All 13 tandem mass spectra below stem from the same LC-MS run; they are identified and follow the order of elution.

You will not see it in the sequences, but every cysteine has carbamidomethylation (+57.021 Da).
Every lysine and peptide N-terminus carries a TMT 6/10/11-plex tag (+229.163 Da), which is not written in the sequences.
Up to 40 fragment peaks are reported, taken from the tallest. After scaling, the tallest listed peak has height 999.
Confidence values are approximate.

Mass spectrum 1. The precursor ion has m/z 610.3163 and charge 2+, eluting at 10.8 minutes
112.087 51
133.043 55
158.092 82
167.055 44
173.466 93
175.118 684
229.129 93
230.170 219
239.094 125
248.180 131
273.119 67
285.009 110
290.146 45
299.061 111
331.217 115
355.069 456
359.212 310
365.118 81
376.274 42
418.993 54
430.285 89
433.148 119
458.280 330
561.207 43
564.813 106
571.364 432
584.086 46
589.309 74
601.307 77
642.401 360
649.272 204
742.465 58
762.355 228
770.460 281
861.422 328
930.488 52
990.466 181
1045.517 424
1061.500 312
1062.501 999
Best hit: EVIAQCDR, almost certain
Mods: only the fixed ones | Mass error: -4.0 ppm | Bonds covered: 7 of 7 | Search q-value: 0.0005 | From protein: Putative transcription initiation factor (CTHT_0023850, G0S527) | Residues: 161-168 | Order not fixed by the main ion series: none
Peaks accounted for:
112.087 51 imm R-NH3
133.043 55 imm C(cam)
158.092 82 y1-NH3+
167.055 44 none
173.466 93 none
175.118 684 y1+
229.129 93 none
230.170 219 tag ion
239.094 125 none
248.180 131 none
273.119 67 y2-NH3+
285.009 110 none
290.146 45 y2+
299.061 111 none
331.217 115 a1+
355.069 456 none
359.212 310 b1+
365.118 81 none
376.274 42 none
418.993 54 none
430.285 89 a2+
433.148 119 y3-NH3+
458.280 330 b2+
561.207 43 y4-NH3+
564.813 106 none
571.364 432 b3+
584.086 46 none
589.309 74 none
601.307 77 prec-H2O++
642.401 360 b4+
649.272 204 y5+
742.465 58 a5+
762.355 228 y6+
770.460 281 b5+
861.422 328 y7+
930.488 52 b6+
990.466 181 none
1045.517 424 b7+
1061.500 312 none
1062.501 999 none

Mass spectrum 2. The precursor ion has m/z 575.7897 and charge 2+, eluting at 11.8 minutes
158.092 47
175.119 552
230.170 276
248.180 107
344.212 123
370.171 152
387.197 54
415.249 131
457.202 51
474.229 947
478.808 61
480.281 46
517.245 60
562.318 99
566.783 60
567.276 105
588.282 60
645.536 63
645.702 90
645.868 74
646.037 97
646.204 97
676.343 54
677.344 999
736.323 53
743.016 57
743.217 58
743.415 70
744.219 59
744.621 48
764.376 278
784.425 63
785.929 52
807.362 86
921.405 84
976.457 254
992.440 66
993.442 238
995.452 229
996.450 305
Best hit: NAFDSPDR, almost certain
Mods: only the fixed ones | Mass error: +2.7 ppm | Bonds covered: 6 of 7 | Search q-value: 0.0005 | From protein: Putative GTPase-activating protein (CTHT_0070910, G0SFI1) | Residues: 179-186 | Order not fixed by the main ion series: P6-D7
Peaks accounted for:
158.092 47 y1-NH3+
175.119 552 y1+
230.170 276 tag ion
248.180 107 none
344.212 123 b1+
370.171 152 y3-NH3+
387.197 54 y3+
415.249 131 b2+
457.202 51 y4-NH3+
474.229 947 y4+
478.808 61 none
480.281 46 none
517.245 60 none
562.318 99 b3+
566.783 60 prec-H2O++
567.276 105 prec-NH3++
588.282 60 none
645.536 63 none
645.702 90 none
645.868 74 none
646.037 97 none
646.204 97 none
676.343 54 none
677.344 999 b4+
736.323 53 y6+
743.016 57 none
743.217 58 none
743.415 70 none
744.219 59 none
744.621 48 none
764.376 278 b5+
784.425 63 none
785.929 52 none
807.362 86 y7+
921.405 84 none
976.457 254 b7+
992.440 66 none
993.442 238 none
995.452 229 none
996.450 305 none

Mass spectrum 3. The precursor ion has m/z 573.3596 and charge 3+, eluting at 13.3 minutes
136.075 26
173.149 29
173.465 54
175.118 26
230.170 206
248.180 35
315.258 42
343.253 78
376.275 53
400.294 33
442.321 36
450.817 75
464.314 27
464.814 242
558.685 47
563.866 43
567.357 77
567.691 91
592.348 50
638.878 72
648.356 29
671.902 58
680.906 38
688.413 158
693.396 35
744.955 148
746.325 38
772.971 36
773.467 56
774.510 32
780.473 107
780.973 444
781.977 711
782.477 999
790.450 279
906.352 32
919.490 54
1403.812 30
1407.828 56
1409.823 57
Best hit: IVKEPTSEK, almost certain
Mods: only the fixed ones | Mass error: -1.4 ppm | Bonds covered: 7 of 8 | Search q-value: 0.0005 | From protein: Phosphoenolpyruvate carboxykinase (ATP) (CTHT_0044390, G0S935) | Residues: 125-133 | Order not fixed by the main ion series: S7-E8
Peaks accounted for:
136.075 26 none
173.149 29 none
173.465 54 none
175.118 26 none
230.170 206 tag ion
248.180 35 none
315.258 42 a1+
343.253 78 b1+
376.275 53 y1+
400.294 33 b3++
442.321 36 b2+
450.817 75 none
464.314 27 none
464.814 242 b4++
558.685 47 none
563.866 43 b6++
567.357 77 prec-H2O+++
567.691 91 prec-H2O+++ isotope
592.348 50 y3+
638.878 72 y7++
648.356 29 none
671.902 58 b8++
680.906 38 none
688.413 158 y8++
693.396 35 y4+
744.955 148 none
746.325 38 none
772.971 36 none
773.467 56 none
774.510 32 none
780.473 107 none
780.973 444 none
781.977 711 none
782.477 999 none
790.450 279 y5+
906.352 32 none
919.490 54 y6+
1403.812 30 none
1407.828 56 none
1409.823 57 none

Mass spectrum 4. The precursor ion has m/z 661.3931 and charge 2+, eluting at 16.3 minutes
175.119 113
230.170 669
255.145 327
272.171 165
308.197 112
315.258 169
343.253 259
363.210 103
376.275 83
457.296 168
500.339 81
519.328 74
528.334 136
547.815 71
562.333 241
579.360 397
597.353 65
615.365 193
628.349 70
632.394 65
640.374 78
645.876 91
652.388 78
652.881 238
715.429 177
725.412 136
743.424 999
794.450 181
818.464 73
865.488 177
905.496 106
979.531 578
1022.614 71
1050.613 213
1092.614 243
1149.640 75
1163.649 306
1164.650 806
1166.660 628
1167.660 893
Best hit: LNASQPPLPR, almost certain
Mods: only the fixed ones | Mass error: -0.0 ppm | Bonds covered: 7 of 9 | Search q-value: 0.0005 | From protein: non-specific serine/threonine protein kinase (CTHT_0045140, G0S9A6) | Residues: 336-345 | Order not fixed by the main ion series: P6-L8
Peaks accounted for:
175.119 113 y1+
230.170 669 tag ion
255.145 327 y2-NH3+
272.171 165 y2+
308.197 112 internal PPL
315.258 169 a1+
343.253 259 b1+
363.210 103 none
376.275 83 none
457.296 168 b2+
500.339 81 a3+
519.328 74 none
528.334 136 b3+
547.815 71 none
562.333 241 y5-NH3+
579.360 397 y5+
597.353 65 b4-H2O+
615.365 193 b4+
628.349 70 none
632.394 65 none
640.374 78 none
645.876 91 none
652.388 78 prec-H2O++
652.881 238 prec-NH3++
715.429 177 a5+
725.412 136 b5-H2O+
743.424 999 b5+
794.450 181 y7+
818.464 73 none
865.488 177 y8+
905.496 106 none
979.531 578 y9+
1022.614 71 a8+
1050.613 213 b8+
1092.614 243 none
1149.640 75 none
1163.649 306 none
1164.650 806 none
1166.660 628 none
1167.660 893 none

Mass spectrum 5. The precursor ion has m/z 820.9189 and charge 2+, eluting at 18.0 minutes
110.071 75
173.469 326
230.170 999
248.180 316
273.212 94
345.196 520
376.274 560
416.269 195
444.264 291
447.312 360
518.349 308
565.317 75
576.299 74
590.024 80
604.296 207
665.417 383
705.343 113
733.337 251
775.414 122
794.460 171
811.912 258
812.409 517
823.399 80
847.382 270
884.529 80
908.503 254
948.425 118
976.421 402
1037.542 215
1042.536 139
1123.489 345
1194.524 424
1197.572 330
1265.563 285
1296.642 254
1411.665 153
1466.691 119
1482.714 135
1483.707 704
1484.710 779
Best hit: DVCENEFAAK, almost certain
Mods: only the fixed ones | Mass error: -3.0 ppm | Bonds covered: 9 of 9 | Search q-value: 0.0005 | From protein: Importin N-terminal domain-containing protein (CTHT_0058700, G0SCX4) | Residues: 979-988 | Order not fixed by the main ion series: none
Peaks accounted for:
110.071 75 none
173.469 326 none
230.170 999 tag ion
248.180 316 none
273.212 94 none
345.196 520 b1+
376.274 560 y1+
416.269 195 a2+
444.264 291 b2+
447.312 360 y2+
518.349 308 y3+
565.317 75 none
576.299 74 a3+
590.024 80 none
604.296 207 b3+
665.417 383 y4+
705.343 113 a4+
733.337 251 b4+
775.414 122 none
794.460 171 y5+
811.912 258 prec-H2O++
812.409 517 prec-NH3++
823.399 80 none
847.382 270 b5+
884.529 80 none
908.503 254 y6+
948.425 118 a6+
976.421 402 b6+
1037.542 215 y7+
1042.536 139 none
1123.489 345 b7+
1194.524 424 b8+
1197.572 330 y8+
1265.563 285 b9+
1296.642 254 y9+
1411.665 153 none
1466.691 119 none
1482.714 135 none
1483.707 704 none
1484.710 779 none

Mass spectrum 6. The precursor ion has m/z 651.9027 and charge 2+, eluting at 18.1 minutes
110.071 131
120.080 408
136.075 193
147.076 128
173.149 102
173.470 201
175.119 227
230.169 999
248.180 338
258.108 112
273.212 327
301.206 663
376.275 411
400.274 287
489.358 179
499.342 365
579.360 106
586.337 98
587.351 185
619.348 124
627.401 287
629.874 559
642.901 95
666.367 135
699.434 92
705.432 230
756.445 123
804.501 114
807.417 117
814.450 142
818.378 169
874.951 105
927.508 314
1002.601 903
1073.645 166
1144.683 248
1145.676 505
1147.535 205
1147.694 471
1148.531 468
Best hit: APTVSELK, almost certain
Mods: only the fixed ones | Mass error: -4.0 ppm | Bonds covered: 5 of 7 | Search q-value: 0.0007 | From protein: Uncharacterized protein (CTHT_0046390, G0S9M1) | Residues: 21-28 | Order not fixed by the main ion series: P2-T3, S5-E6
Peaks accounted for:
110.071 131 none
120.080 408 none
136.075 193 none
147.076 128 none
173.149 102 none
173.470 201 none
175.119 227 none
230.169 999 tag ion
248.180 338 none
258.108 112 none
273.212 327 a1+
301.206 663 b1+
376.275 411 y1+
400.274 287 none
489.358 179 y2+
499.342 365 none
579.360 106 none
586.337 98 none
587.351 185 none
619.348 124 none
627.401 287 none
629.874 559 none
642.901 95 prec-H2O++
666.367 135 none
699.434 92 none
705.432 230 y4+
756.445 123 none
804.501 114 y5+
807.417 117 none
814.450 142 b6+
818.378 169 none
874.951 105 none
927.508 314 none
1002.601 903 y7+
1073.645 166 none
1144.683 248 none
1145.676 505 none
1147.535 205 none
1147.694 471 none
1148.531 468 none

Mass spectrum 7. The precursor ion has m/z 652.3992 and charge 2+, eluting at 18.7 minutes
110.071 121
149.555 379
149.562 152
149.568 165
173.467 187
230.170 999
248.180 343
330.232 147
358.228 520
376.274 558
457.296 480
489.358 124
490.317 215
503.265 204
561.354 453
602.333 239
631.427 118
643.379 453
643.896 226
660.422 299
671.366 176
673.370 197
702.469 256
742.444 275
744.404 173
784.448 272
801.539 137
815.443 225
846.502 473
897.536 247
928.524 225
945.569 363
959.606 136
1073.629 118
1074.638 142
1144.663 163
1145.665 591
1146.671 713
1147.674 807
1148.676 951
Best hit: DSAVAAALK, highly likely
Mods: only the fixed ones | Mass error: -5.7 ppm | Bonds covered: 7 of 8 | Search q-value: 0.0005 | From protein: ATP-dependent DNA helicase II subunit 1 (CTHT_0032510, G0S575) | Residues: 61-69 | Order not fixed by the main ion series: S2-A3
Peaks accounted for:
110.071 121 none
149.555 379 none
149.562 152 none
149.568 165 none
173.467 187 none
230.170 999 tag ion
248.180 343 none
330.232 147 none
358.228 520 none
376.274 558 y1+
457.296 480 none
489.358 124 y2+
490.317 215 none
503.265 204 b3+
561.354 453 none
602.333 239 b4+
631.427 118 y4+
643.379 453 none
643.896 226 none
660.422 299 none
671.366 176 none
673.370 197 b5+
702.469 256 y5+
742.444 275 none
744.404 173 b6+
784.448 272 none
801.539 137 y6+
815.443 225 b7+
846.502 473 none
897.536 247 none
928.524 225 b8+
945.569 363 none
959.606 136 y8+
1073.629 118 none
1074.638 142 none
1144.663 163 none
1145.665 591 none
1146.671 713 none
1147.674 807 none
1148.676 951 none
Likely interfering peptide: QVWVANK/2 at m/z 651.90, with b2+ 457.30, y2+ 490.32, y3+ 561.35, y4+ 660.42, b4+ 742.44, y5+ 846.50, y6+ 945.57

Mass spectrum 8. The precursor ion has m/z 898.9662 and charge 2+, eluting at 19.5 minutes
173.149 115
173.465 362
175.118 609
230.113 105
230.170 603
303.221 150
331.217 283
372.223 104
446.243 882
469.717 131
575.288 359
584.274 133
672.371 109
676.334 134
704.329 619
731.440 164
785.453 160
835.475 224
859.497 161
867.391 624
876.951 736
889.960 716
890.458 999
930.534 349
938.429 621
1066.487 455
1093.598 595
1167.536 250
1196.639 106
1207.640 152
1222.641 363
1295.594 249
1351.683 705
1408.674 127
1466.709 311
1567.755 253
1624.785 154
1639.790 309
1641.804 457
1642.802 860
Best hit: TDEEYAQTQLTLR, almost certain
Mods: only the fixed ones | Mass error: +1.3 ppm | Bonds covered: 11 of 12 | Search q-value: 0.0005 | From protein: K Homology domain-containing protein (CTHT_0025510, G0S5Z9) | Residues: 42-54 | Order not fixed by the main ion series: T11-L12
Peaks accounted for:
173.149 115 none
173.465 362 none
175.118 609 y1+
230.113 105 internal QT
230.170 603 tag ion
303.221 150 a1+
331.217 283 b1+
372.223 104 y3-NH3+
446.243 882 b2+
469.717 131 none
575.288 359 b3+
584.274 133 none
672.371 109 none
676.334 134 a4+
704.329 619 b4+
731.440 164 y6+
785.453 160 none
835.475 224 none
859.497 161 y7+
867.391 624 b5+
876.951 736 none
889.960 716 prec-H2O++
890.458 999 prec-NH3++
930.534 349 y8+
938.429 621 b6+
1066.487 455 b7+
1093.598 595 y9+
1167.536 250 b8+
1196.639 106 none
1207.640 152 none
1222.641 363 y10+
1295.594 249 b9+
1351.683 705 y11+
1408.674 127 b10+
1466.709 311 y12+
1567.755 253 none
1624.785 154 none
1639.790 309 none
1641.804 457 none
1642.802 860 none

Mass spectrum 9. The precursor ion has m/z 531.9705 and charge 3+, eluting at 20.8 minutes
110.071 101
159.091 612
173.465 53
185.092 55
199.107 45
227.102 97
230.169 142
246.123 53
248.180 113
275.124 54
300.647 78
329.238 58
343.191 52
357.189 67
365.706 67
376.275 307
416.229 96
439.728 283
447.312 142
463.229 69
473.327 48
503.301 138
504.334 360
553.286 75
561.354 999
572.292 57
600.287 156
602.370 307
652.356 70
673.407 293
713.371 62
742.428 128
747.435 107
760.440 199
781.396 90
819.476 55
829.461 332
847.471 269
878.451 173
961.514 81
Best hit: VSSVASSWGGAK, almost certain
Mods: only the fixed ones | Mass error: -2.0 ppm | Bonds covered: 10 of 11 | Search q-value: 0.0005 | From protein: von willebrand factor (VWF) type A domain-containing protein (CTHT_0026150, G0S6B4) | Residues: 583-594 | Order not fixed by the main ion series: none
Peaks accounted for:
110.071 101 none
159.091 612 imm W
173.465 53 none
185.092 55 none
199.107 45 none
227.102 97 none
230.169 142 tag ion
246.123 53 none
248.180 113 none
275.124 54 none
300.647 78 none
329.238 58 b1+
343.191 52 none
357.189 67 none
365.706 67 y5-NH3++
376.275 307 y1+
416.229 96 none
439.728 283 none
447.312 142 y2+
463.229 69 none
473.327 48 none
503.301 138 b3+
504.334 360 y3+
553.286 75 none
561.354 999 y4+
572.292 57 none
600.287 156 none
602.370 307 b4+
652.356 70 none
673.407 293 b5+
713.371 62 none
742.428 128 b6-H2O+
747.435 107 y5+
760.440 199 b6+
781.396 90 none
819.476 55 a7+
829.461 332 b7-H2O+
847.471 269 b7+
878.451 173 none
961.514 81 none

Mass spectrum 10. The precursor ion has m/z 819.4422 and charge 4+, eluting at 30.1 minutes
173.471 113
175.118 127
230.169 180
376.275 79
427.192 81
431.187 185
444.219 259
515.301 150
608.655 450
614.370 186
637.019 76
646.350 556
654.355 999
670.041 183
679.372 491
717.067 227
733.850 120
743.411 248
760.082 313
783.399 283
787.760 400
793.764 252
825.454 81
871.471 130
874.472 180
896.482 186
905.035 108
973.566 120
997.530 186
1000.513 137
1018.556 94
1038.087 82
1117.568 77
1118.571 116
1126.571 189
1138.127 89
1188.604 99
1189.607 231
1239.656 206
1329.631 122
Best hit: IGDVEQEAEEHKLVLETLEPLPGDR, almost certain
Mods: only the fixed ones | Mass error: -3.1 ppm | Bonds covered: 18 of 24 | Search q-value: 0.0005 | From protein: Prefoldin subunit 2 (CTHT_0053930, G0SBK7) | Residues: 32-56 | Order not fixed by the main ion series: I1-D3, A8-E9, P20-L21, P22-D24
Peaks accounted for:
173.471 113 none
175.118 127 y1+
230.169 180 tag ion
376.275 79 none
427.192 81 y4-NH3+
431.187 185 none
444.219 259 y4+
515.301 150 b3+
608.655 450 b12+++
614.370 186 b4+
637.019 76 none
646.350 556 b13+++
654.355 999 y6+
670.041 183 none
679.372 491 b14+++
717.067 227 b15+++
733.850 120 b11++
743.411 248 b5+
760.082 313 b16+++
783.399 283 y7+
787.760 400 none
793.764 252 b17+++
825.454 81 none
871.471 130 b6+
874.472 180 b19+++
896.482 186 y8+
905.035 108 y14++
973.566 120 y15++
997.530 186 y9+
1000.513 137 b7+
1018.556 94 b14++
1038.087 82 y16++
1117.568 77 none
1118.571 116 none
1126.571 189 y10+
1138.127 89 y18++
1188.604 99 none
1189.607 231 none
1239.656 206 y11+
1329.631 122 b10+

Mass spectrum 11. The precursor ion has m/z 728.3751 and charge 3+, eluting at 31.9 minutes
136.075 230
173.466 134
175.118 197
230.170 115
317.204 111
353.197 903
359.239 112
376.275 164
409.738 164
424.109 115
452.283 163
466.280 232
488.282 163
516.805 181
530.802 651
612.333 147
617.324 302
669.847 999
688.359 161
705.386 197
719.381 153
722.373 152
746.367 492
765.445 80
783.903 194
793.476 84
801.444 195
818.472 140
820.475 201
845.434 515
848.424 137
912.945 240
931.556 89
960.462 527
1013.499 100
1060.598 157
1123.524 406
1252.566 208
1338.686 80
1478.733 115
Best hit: RFGDLLEYDVEEEIAR, almost certain
Mods: only the fixed ones | Mass error: -3.4 ppm | Bonds covered: 11 of 15 | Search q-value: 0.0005 | From protein: Adenylosuccinate synthetase (CTHT_0026290, G0S6I0) | Residues: 171-186 | Order not fixed by the main ion series: R1-D4, I14-A15
Peaks accounted for:
136.075 230 imm Y
173.466 134 none
175.118 197 y1+
230.170 115 tag ion
317.204 111 none
353.197 903 b4++
359.239 112 y3+
376.275 164 none
409.738 164 b5++
424.109 115 none
452.283 163 none
466.280 232 b6++
488.282 163 y4+
516.805 181 none
530.802 651 b7++
612.333 147 b8++
617.324 302 y5+
669.847 999 b9++
688.359 161 b4-NH3+
705.386 197 b4+
719.381 153 b10++
722.373 152 prec-H2O+++
746.367 492 y6+
765.445 80 none
783.903 194 b11++
793.476 84 none
801.444 195 b5-NH3+
818.472 140 b5+
820.475 201 none
845.434 515 y7+
848.424 137 b12++
912.945 240 b13++
931.556 89 b6+
960.462 527 y8+
1013.499 100 none
1060.598 157 b7+
1123.524 406 y9+
1252.566 208 y10+
1338.686 80 b9+
1478.733 115 y12+

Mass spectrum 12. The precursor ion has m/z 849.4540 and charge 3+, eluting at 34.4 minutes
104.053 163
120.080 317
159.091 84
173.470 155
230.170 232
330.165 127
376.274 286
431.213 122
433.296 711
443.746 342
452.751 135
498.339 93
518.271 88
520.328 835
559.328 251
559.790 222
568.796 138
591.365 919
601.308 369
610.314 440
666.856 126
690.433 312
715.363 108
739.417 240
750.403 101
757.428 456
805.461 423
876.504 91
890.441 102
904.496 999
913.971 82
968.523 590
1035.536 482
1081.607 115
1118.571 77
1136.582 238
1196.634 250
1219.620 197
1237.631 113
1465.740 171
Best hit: EISPTFMTTIDIYDVASGK, almost certain
Mods: only the fixed ones | Mass error: +0.4 ppm | Bonds covered: 15 of 18 | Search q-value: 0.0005 | From protein: Kelch repeat-containing protein (CTHT_0037860, G0S878) | Residues: 297-315 | Order not fixed by the main ion series: E1-S3, P4-T5
Peaks accounted for:
104.053 163 imm M
120.080 317 imm F
159.091 84 none
173.470 155 none
230.170 232 tag ion
330.165 127 internal TID
376.274 286 y1+
431.213 122 internal TTID
433.296 711 y2+
443.746 342 none
452.751 135 none
498.339 93 none
518.271 88 none
520.328 835 y3+
559.328 251 b3+
559.790 222 none
568.796 138 none
591.365 919 y4+
601.308 369 none
610.314 440 none
666.856 126 none
690.433 312 y5+
715.363 108 none
739.417 240 b5-H2O+
750.403 101 none
757.428 456 b5+
805.461 423 y6+
876.504 91 a6+
890.441 102 none
904.496 999 b6+
913.971 82 none
968.523 590 y7+
1035.536 482 b7+
1081.607 115 y8+
1118.571 77 b8-H2O+
1136.582 238 b8+
1196.634 250 y9+
1219.620 197 b9-H2O+
1237.631 113 b9+
1465.740 171 b11+

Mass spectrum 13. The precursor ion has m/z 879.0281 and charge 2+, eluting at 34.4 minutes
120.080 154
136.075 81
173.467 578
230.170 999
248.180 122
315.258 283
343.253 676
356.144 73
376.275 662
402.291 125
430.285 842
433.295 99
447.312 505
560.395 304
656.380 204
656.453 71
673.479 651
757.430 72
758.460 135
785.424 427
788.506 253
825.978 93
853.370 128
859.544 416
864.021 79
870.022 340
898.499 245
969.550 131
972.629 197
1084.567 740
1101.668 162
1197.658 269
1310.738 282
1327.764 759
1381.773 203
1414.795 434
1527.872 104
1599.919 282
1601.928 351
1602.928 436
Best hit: LSPEEIADLLAK, almost certain
Mods: only the fixed ones | Mass error: +1.6 ppm | Bonds covered: 10 of 11 | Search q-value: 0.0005 | From protein: Uncharacterized protein (CTHT_0053480, G0SDY8) | Residues: 434-445 | Order not fixed by the main ion series: P3-E4
Peaks accounted for:
120.080 154 none
136.075 81 none
173.467 578 none
230.170 999 tag ion
248.180 122 none
315.258 283 a1+
343.253 676 b1+
356.144 73 internal PEE
376.275 662 y1+
402.291 125 a2+
430.285 842 b2+
433.295 99 none
447.312 505 y2+
560.395 304 y3+
656.380 204 b4+
656.453 71 y4-NH3+
673.479 651 y4+
757.430 72 a5+
758.460 135 none
785.424 427 b5+
788.506 253 y5+
825.978 93 none
853.370 128 none
859.544 416 y6+
864.021 79 none
870.022 340 prec-H2O++
898.499 245 b6+
969.550 131 b7+
972.629 197 y7+
1084.567 740 b8+
1101.668 162 y8+
1197.658 269 b9+
1310.738 282 b10+
1327.764 759 y10+
1381.773 203 b11+
1414.795 434 y11+
1527.872 104 none
1599.919 282 none
1601.928 351 none
1602.928 436 none

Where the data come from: Material from Thermochaetoides thermophila was analysed. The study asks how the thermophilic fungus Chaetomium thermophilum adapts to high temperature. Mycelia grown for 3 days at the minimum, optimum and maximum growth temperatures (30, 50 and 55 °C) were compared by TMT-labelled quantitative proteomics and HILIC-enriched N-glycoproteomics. Conditions of this sample: strain: CGMCC 3.17990; material: mycelium; medium: CCM medium; time: 3 days growth; temperature: 30, 50 and 55 °C mixed in one TMT set; fraction: 5. The proteins underwent trypsin digestion. Instrument: Q Exactive Plus, HCD.